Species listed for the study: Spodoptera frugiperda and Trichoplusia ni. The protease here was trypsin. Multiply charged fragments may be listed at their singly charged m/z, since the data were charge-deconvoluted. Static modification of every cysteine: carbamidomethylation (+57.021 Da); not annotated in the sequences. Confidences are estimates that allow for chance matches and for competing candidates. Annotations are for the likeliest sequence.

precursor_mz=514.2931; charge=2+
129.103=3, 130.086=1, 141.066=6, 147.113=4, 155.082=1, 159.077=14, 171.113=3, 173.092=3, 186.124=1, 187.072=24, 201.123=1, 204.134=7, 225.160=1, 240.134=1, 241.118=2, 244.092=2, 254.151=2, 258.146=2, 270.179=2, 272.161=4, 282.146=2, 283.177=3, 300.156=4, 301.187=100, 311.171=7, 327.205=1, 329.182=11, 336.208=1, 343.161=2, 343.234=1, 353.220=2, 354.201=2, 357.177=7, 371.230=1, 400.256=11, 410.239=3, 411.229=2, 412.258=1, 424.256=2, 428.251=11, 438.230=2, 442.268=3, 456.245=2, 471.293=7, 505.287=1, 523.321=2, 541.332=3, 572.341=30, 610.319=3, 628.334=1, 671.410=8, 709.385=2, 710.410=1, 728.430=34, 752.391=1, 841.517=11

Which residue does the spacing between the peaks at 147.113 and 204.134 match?
gap=57.021; residue=glycine (G); residue mass=57.021

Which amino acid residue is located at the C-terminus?
K, lysine.

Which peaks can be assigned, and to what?
147.113: y_1 | 204.134: y_2 | 301.187: y_3 | 400.256: y_4 | 471.293: y_5 | 572.341: y_6 | 671.410: y_7 | 336.208: y_7++ | 728.430: y_8 | 841.517: y_9 | 187.072: b_2 | 300.156: b_3 | 357.177: b_4 | 456.245: b_5 | 628.334: b_7 | 129.103: y_1-H2O | 130.086: y_1-NH3 | 186.124: y_2-H2O | 283.177: y_3-H2O | 327.205: y_7-H2O++ | 412.258: y_9-H2O++ | 282.146: b_3-H2O | 610.319: b_7-H2O | 709.385: b_8-H2O | 159.077: a_2 | 272.161: a_3 | 329.182: a_4 | 428.251: a_5 | 505.287: precursor-H2O++ | 155.082: int. PG | 171.113: int. LG | 173.092: int. TA | 201.123: int. VT | 240.134: int. GVT-H2O | 254.151: int. VPG | 258.146: int. GVT | 270.179: int. LGV | 371.230: int. LGVT

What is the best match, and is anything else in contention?
GELGVTAVPGK
Match confidence: very high
Competing matches: none